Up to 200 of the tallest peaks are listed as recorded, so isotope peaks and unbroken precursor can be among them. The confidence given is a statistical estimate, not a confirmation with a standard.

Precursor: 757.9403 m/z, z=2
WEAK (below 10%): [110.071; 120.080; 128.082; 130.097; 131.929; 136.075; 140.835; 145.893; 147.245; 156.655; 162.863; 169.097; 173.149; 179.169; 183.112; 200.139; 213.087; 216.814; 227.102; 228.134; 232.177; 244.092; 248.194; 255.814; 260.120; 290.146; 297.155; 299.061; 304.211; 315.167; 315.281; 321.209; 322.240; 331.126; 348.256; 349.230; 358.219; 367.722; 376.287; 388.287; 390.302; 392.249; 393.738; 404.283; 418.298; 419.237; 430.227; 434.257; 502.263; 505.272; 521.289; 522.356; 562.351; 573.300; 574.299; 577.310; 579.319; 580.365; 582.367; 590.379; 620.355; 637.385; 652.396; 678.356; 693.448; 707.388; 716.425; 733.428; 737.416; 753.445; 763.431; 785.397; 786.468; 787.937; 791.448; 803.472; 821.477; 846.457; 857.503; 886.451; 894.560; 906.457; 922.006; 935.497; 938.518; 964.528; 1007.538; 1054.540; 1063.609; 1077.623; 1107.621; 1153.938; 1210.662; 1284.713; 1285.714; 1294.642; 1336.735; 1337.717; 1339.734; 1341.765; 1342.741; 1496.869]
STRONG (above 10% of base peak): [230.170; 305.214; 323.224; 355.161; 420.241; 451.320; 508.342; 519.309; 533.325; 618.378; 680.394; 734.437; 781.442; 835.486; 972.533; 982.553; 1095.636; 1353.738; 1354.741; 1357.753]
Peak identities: immonium F (120.080), int PE (227.102), whole tag (305.214), y(4)^2 (367.722), a(1) (392.249), b(1) (420.241), y(1) (451.320), y(2) (508.342), b(2) (533.325), y(3)-NH3 (620.355), y(3) (637.385), a(3) (652.396), b(3) (680.394), y(4)-H2O (716.425), y(4) (734.437), a(4) (753.445), b(4)-H2O (763.431), b(4) (781.442), y(5) (835.486), y(6) (982.553), b(6) (1007.538), y(7)-H2O (1077.623), y(7) (1095.636)
Peptide: (tmtpro)-N(deam)LFTPEGK(tmtpro) (prob. 0.99)
PTMs: a TMTpro tag on the N-terminus, deamidation on N1 and a TMTpro tag on K8
Chemical formula: C57[13C]14H113N11[15N]4O20
Calculated mass: 1513.8637 Da
Mass error: +1.5 ppm
Matched intensity: 53%
Cleavages seen: 7 of 7
From protein: Mitochondrial carnitine/acylcarnitine carrier protein (Slc25a20, Q9Z2Z6)
Location: 195-202

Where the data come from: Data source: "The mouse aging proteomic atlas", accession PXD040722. Species sampled: Mus musculus. Sample details: strain: C57BL/6J; genotype: wild type; mixed in run: ages 6, 15, 24 and 30 months. The proteins had been digested by trypsin. Instrument for these spectra: Orbitrap Fusion Lumos.